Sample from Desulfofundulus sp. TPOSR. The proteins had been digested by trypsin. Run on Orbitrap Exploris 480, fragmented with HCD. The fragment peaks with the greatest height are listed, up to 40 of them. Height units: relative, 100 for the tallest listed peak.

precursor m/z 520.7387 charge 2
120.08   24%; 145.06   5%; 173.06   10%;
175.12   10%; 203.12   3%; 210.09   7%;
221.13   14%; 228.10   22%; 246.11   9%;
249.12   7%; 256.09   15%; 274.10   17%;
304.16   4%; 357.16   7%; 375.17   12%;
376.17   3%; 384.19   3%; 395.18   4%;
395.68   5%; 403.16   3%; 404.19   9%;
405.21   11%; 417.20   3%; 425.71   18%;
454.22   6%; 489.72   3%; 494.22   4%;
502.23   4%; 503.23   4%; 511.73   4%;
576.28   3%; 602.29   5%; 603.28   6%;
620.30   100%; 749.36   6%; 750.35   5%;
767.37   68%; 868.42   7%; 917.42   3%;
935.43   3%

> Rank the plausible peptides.
DGTFTNTER
Posterior probability: 99%

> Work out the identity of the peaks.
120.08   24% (immonium F); 145.06   5% (a2); 173.06   10% (b2);
175.12   10% (y1); 203.12   3% (unknown); 210.09   7% (unknown);
221.13   14% (internal TF-CO); 228.10   22% (unknown); 246.11   9% (a3);
249.12   7% (internal TF); 256.09   15% (b3-H2O); 274.10   17% (b3);
304.16   4% (y2); 357.16   7% (unknown); 375.17   12% (unknown);
376.17   3% (unknown); 384.19   3% (y6++); 395.18   4% (unknown);
395.68   5% (unknown); 403.16   3% (b4-H2O); 404.19   9% (unknown);
405.21   11% (y3); 417.20   3% (unknown); 425.71   18% (y7-H2O++);
454.22   6% (y8-H2O++); 489.72   3% (unknown); 494.22   4% (unknown);
502.23   4% (y4-NH3); 503.23   4% (unknown); 511.73   4% (precursor-H2O++);
576.28   3% (unknown); 602.29   5% (y5-H2O); 603.28   6% (y5-NH3);
620.30   100% (y5); 749.36   6% (y6-H2O); 750.35   5% (unknown);
767.37   68% (y6); 868.42   7% (y7); 917.42   3% (unknown);
935.43   3% (unknown)

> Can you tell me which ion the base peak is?
At m/z 620.30: y5, corresponding to the last 5 residues (TNTER), charge 1+.

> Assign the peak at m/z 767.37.
Identity of m/z 767.37: y6 - the last 6 residues (FTNTER), charge 1+.

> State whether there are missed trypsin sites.
Zero.

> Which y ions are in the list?
y1, y2, y3, y5, y6 and y7.